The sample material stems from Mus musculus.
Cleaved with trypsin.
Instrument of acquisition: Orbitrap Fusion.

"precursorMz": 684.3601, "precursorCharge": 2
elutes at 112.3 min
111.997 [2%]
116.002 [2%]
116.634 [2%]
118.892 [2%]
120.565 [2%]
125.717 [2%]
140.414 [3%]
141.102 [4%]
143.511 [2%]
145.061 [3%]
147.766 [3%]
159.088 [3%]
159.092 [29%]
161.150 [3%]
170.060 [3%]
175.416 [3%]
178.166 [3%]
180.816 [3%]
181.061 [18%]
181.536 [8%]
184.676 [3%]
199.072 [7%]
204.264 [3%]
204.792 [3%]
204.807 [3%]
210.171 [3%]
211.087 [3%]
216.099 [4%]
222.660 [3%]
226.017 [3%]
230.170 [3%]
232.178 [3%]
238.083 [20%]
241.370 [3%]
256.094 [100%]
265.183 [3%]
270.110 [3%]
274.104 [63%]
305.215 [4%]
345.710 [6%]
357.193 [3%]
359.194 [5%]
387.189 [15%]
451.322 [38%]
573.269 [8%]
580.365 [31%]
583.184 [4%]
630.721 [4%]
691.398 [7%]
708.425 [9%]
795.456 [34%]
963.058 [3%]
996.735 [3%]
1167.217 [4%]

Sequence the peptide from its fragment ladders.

Precursor m/z = 684.3601, charge = 2+, neutral mass = 1366.706 Da.

The y ladder begins at 19.018 (water plus a proton) and is read from the C-terminus:
y1 451.322: +432.304 = K(+304.21)
y2 580.365: +129.043 = E
y3 708.425: +128.060 = Q
y4 795.456: +87.031 = S
Going from the last y ion to the whole peptide (MH+): 572.26 = an unassigned stretch

b series from the N-terminal end, starting value H+ (1.007):
b(n) 274.104: +273.097 = a mass that would fit S + W
b(n) 387.189: +113.085 = L/I
b(n) 573.269: +186.080 = W

Combined: [273.097]LWSQEK[+304.2071]. These steps give only the mass of each gap. Mass does not tell L from I, so L stands for either.

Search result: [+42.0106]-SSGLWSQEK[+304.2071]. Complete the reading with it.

The gap of 273.097 is [+42.0106]-SSG, calculated 273.096.
Whole peptide: calculated 1366.705 Da, measured 1366.706.

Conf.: 99%
Peaks accounted for: b3-H2O at 256.094; b3 at 274.104; y1 at 451.322; y4 at 795.456; y2 at 580.365; immonium W at 159.092; b4 at 387.189; y3 at 708.425; b5 at 573.269; b2-H2O at 199.072; y3-NH3 at 691.398; a4 at 359.194; whole tag at 305.215; int(SQ) at 216.099; int(SG) at 145.061; int(GLW) at 357.193